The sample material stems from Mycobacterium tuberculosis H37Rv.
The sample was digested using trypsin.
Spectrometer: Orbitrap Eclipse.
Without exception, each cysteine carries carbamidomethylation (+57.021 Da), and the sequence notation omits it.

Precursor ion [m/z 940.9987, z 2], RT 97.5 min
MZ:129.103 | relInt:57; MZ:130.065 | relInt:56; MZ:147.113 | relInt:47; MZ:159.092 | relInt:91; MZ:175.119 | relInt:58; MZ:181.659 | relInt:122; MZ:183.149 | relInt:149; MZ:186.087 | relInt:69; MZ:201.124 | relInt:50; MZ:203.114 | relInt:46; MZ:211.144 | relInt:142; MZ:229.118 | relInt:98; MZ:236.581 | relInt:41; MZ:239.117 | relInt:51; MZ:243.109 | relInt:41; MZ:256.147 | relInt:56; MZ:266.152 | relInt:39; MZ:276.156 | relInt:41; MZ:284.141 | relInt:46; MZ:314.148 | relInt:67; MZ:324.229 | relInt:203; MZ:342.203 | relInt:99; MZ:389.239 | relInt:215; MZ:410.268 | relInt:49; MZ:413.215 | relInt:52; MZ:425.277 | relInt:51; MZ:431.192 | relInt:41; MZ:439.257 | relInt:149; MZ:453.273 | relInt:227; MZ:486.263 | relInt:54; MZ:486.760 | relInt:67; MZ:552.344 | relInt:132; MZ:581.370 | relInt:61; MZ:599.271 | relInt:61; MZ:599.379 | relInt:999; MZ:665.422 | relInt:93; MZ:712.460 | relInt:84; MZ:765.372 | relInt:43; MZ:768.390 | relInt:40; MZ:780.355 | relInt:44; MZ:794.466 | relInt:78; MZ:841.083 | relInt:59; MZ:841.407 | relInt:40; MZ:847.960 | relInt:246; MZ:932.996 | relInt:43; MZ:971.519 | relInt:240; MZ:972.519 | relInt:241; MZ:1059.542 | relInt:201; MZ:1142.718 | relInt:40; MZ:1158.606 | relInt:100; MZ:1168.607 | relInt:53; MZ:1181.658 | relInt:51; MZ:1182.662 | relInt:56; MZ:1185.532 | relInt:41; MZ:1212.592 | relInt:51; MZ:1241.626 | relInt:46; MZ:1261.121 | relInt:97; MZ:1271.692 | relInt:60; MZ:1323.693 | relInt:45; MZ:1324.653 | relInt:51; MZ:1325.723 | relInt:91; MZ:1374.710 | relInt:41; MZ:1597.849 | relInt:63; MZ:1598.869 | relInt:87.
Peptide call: WPPASALVSQDEAVAALR
Confidence: probable
Runners-up: none
Molecular formula: C84H133N23O26
Precursor error: +1.9 ppm
Matched intensity: 22%
Bonds covered: 7 of 17
Source protein: Anti-sigma-D factor RsdA (rsdA, P9WJ71)
Position in protein: 56-73
Organism: Mycobacterium tuberculosis
Observed mass: 1879.983 Da
What each peak is:
- y_17++, 847.960
- y_9, 972.519
- y_10, 1059.542
- y_11, 1158.606
- y_13-NH3, 1325.723
- imm W, 159.092
- y_9++, 486.760
- y_16, 1597.849
- y_12, 1271.692
- y_1, 175.119
- a_2, 256.147
- b_2, 284.141
- PPA internal, 266.152
Probable co-eluting peptide: AGGQVWLM(ox)PHNPAFDPIPGNDATVLGK, charge 3, m/z 940.14; its peaks: y_1 147.113, b_3 186.087, b_4 314.148, b_5 413.215, y_10 971.519, y_12 1181.658